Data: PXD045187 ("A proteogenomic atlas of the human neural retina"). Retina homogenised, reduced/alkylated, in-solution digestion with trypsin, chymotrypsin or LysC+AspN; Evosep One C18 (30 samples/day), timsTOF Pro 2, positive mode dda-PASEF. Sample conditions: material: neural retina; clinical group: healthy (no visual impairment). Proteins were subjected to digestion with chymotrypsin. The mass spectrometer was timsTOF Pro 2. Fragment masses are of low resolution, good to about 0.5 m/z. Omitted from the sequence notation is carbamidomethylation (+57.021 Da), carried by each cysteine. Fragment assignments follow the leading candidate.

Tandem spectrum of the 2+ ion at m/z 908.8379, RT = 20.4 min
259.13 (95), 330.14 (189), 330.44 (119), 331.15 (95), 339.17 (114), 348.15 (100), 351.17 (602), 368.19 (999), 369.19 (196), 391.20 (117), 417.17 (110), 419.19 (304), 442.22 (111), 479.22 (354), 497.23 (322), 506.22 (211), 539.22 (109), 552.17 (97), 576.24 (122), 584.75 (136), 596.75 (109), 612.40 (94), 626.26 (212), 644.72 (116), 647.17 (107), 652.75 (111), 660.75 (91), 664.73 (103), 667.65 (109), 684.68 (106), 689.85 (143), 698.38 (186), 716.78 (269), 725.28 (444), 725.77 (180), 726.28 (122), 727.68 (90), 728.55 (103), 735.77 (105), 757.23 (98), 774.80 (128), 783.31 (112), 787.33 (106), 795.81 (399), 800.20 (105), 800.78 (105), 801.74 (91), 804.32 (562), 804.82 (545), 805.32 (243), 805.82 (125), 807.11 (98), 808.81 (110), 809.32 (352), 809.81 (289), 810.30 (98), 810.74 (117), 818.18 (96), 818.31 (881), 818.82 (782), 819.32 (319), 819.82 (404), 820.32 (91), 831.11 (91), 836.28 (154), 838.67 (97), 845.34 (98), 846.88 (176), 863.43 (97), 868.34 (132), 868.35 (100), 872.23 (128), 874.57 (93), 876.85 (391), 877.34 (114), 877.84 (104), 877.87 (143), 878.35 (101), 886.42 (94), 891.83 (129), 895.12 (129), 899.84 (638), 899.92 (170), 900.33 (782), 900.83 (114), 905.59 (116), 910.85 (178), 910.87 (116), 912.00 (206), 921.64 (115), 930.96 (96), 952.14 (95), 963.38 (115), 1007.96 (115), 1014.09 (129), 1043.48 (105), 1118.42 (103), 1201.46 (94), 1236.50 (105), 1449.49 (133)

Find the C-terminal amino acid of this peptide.
That is tyrosine (Y).

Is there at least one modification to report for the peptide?
Yes. On the peptide: oxidation on M3 and oxidation on M8.

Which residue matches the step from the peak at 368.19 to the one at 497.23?
The spacing of 129.04 matches glutamate (E), whose residue mass is 129.04.

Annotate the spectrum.
y2 +WY (368.19); y3 +E (497.23); y4 +E (626.26); y7 +HEA (963.38); y13(2+) (808.81); b3 +EAM(+15.99) (348.15); b4 +A (419.19); b5 +S (506.22); b13 (1449.49); b13(2+) (725.28); b14(2+) +W (818.31); y3-18 (479.22); b3-18 (330.14); b8-18 (836.28); a4 (391.20); p-18(2+) (900.33); y2 isotope (369.19)

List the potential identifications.
EAM(+15.99)ASSNM(+15.99)HEAEEWY 0.99